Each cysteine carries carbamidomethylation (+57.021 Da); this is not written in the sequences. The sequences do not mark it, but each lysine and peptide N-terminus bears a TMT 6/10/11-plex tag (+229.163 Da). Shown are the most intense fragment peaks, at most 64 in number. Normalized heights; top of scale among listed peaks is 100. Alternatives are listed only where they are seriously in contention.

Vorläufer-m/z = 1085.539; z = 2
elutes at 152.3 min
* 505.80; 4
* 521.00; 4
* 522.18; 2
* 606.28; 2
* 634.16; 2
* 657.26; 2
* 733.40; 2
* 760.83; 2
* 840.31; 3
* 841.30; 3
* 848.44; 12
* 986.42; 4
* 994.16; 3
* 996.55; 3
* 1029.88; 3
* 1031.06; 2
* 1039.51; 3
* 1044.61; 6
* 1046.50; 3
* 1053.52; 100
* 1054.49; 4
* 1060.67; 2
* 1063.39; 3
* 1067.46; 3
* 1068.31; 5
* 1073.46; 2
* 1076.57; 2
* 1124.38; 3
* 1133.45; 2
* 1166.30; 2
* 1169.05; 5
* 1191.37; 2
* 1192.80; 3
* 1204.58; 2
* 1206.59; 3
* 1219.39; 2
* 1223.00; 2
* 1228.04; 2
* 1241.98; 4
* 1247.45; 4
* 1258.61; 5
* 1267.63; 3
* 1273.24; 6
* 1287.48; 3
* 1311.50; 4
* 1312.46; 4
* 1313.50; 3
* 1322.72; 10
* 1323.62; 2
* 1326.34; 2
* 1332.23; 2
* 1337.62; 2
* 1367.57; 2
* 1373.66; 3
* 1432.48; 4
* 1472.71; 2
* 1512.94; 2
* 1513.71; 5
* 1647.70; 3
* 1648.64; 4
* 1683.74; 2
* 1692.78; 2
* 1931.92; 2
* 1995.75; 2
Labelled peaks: y9 1046.50; y11 1322.72; y14 1683.74; b3 634.16; b4 733.40; b5 848.44; b7 1124.38; b9 1367.57; b12 1692.78; a3 606.28; y11 iso1 1323.62
Hits:
  QEFVDM(ox)EGWVLLSTDR - 0.90
PTMs: oxidation on M6
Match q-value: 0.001
Neutral mass: 2169.063 Da
Order not fixed by the main ion series: Q1-E2, M6-E7, G8-W9, V10-L12, S13-R16

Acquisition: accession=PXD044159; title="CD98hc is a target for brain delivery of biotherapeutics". Source species: Homo sapiens. The proteins underwent trypsin digestion. Note that the data were acquired on Orbitrap Fusion with CID fragmentation. Fragments were measured at unit resolution, so match them within 0.5 m/z.